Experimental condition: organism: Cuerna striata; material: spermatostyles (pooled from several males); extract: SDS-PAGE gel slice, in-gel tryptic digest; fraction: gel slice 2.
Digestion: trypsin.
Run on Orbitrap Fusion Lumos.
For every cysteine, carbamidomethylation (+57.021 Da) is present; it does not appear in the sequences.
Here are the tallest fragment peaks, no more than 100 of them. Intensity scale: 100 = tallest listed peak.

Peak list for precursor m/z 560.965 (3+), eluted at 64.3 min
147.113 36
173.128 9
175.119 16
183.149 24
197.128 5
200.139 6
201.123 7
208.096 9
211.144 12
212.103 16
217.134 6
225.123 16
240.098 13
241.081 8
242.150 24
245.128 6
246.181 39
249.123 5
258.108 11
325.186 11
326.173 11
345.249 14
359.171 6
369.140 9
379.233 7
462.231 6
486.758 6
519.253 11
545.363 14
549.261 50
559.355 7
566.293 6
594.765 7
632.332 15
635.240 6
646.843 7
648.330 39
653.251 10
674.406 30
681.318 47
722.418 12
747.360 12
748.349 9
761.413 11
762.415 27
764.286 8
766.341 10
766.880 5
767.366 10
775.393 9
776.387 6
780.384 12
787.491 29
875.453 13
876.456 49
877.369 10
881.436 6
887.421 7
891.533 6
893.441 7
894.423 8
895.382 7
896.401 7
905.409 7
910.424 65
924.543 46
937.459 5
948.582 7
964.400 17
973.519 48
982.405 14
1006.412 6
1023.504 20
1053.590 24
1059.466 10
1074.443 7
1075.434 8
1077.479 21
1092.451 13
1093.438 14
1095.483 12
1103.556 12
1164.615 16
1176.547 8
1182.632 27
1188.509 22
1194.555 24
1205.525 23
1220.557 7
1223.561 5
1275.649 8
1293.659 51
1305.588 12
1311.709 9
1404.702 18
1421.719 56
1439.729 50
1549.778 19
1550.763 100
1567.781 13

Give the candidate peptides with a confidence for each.
LQEQEEHIESLVVK [99%]

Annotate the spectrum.
147.113 y1 | 173.128 y3^2+ | 225.123 b2-NH3 | 242.150 b2 | 246.181 y2 | 345.249 y3 | 545.363 y5 | 646.843 y11-H2O^2+ | 674.406 y6 | 775.393 y13-H2O^2+ | 787.491 y7 | 877.369 b7-NH3 | 924.543 y8 | 1053.590 y9 | 1164.615 y10-H2O | 1182.632 y10 | 1223.561 b10 | 1293.659 y11-NH3 | 1421.719 y12-H2O | 1439.729 y12 | 1549.778 y13-H2O | 1550.763 y13-NH3 | 1567.781 y13
Likely interfering peptide: FPNLVSGTER/2 at m/z 560.29, with 175.119 y1 | 245.128 b2 | 359.171 b3 | 462.231 y4 | 549.261 y5 | 648.330 y6 | 761.413 y7 | 875.453 y8